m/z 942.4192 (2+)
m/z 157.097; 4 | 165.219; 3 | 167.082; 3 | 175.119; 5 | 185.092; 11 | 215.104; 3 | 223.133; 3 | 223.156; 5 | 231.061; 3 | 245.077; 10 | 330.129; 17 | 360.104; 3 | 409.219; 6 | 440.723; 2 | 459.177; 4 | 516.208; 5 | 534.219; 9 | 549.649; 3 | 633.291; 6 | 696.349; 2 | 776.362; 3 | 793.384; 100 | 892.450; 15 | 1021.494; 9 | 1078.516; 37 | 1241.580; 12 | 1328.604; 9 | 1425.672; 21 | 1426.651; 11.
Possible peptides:
  VDDEPSYGEVPGTEAYR [99%]
Modifications: none
Formula: C81H118N20O32
Theoretical neutral mass: 1882.8221 Da
Error: +0.9 ppm
Share of listed intensity explained: 88%
Bond coverage: 11 of 16
Measured neutral mass: 1882.824 Da
Order taken from the database: V1-D2, P11-E14, A15-Y16
Peak annotations:
m/z 157.097; 4 internal-PS-CO | 165.219; 3 n/a | 167.082; 3 internal-PS-H2O | 175.119; 5 y1 | 185.092; 11 internal-PS | 215.104; 3 b2 | 223.133; 3 n/a | 223.156; 5 n/a | 231.061; 3 internal-DD | 245.077; 10 internal-DE | 330.129; 17 b3 | 360.104; 3 internal-DDE | 409.219; 6 y3 | 440.723; 2 n/a | 459.177; 4 n/a | 516.208; 5 n/a | 534.219; 9 internal-PSYGE | 549.649; 3 n/a | 633.291; 6 internal-PSYGEV | 696.349; 2 n/a | 776.362; 3 y7-NH3 | 793.384; 100 y7 | 892.450; 15 y8 | 1021.494; 9 y9 | 1078.516; 37 y10 | 1241.580; 12 y11 | 1328.604; 9 y12 | 1425.672; 21 y13 | 1426.651; 11 n/a.

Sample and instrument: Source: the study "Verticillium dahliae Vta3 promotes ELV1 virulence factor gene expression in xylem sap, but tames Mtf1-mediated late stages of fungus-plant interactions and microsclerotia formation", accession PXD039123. The sample analysed here came from Verticillium dahliae JR2. The study examines how the transcription factor Vta3 of the tomato wilt fungus Verticillium dahliae controls virulence genes and the regulator Mtf1. For proteomics, GFP-Trap pull-downs from the wild type, a free-GFP strain and a Vta3-GFP strain tested whether Mtf1 co-purifies with Vta3. Sample details: strain: JR2; material: mycelium; medium: potato dextrose medium; time: 5 days growth; extract: GFP-Trap pull-down eluate. For digestion, trypsin was used. Data acquired on Q Exactive HF. Peaks come from MaxQuant's processed lists, in which most multiply charged fragments are given as 1+.